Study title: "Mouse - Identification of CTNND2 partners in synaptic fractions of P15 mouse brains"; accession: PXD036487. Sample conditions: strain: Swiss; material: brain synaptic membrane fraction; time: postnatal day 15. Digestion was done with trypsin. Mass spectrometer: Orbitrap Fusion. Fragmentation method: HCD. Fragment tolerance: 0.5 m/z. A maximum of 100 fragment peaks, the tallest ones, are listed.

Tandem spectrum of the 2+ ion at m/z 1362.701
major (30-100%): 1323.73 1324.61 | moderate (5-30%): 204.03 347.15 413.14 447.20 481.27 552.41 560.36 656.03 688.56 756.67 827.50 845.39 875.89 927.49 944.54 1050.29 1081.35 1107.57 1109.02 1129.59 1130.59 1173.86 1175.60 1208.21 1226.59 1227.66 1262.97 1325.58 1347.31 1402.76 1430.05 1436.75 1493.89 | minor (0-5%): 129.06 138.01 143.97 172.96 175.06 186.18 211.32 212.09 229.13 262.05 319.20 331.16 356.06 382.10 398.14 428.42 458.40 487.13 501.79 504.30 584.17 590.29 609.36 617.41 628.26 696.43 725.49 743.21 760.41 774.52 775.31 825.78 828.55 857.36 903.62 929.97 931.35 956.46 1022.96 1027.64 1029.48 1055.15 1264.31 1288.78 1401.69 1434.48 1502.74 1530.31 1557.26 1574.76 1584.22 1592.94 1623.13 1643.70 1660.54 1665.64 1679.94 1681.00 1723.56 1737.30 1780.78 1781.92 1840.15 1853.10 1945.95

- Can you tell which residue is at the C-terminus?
  Arginine, i.e. R.

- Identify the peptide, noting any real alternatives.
  1. FGAVATVNLATGEGLPPPGASEGALGAGSR	very high

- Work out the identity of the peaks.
    175.06 y1
  262.05 y2
  319.20 y3
  347.15 a4
  428.42 b5-H2O
  447.20 y5
  560.36 y6
  688.56 y8
  760.41 b8
  927.49 b10-NH3
  944.54 b10
  1027.64 b11-H2O
  1129.59 y13
  1175.60 y26²⁺
  1226.59 y14
  1288.78 b14
  1323.73 y15
  1324.61 y15 isotope
  1401.69 b15
  1436.75 y16
  1493.89 y17
  1679.94 y19
  1681.00 y19 isotope

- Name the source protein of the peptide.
  Phospholipid phosphatase-related protein type 3 (Plppr3, Q7TPB0), residues 653 to 682.

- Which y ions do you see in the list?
  y1, y2, y3, y5, y6, y8, y13, y14, y15, y16, y17, y19 and y26.

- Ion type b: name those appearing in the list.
  b8, b10, b14 and b15.

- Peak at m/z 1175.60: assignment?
  m/z 1175.60, ion y26²⁺, the last 26 residues (ATVNLATGEGLPPPGASEGALGAGSR), charge 2+.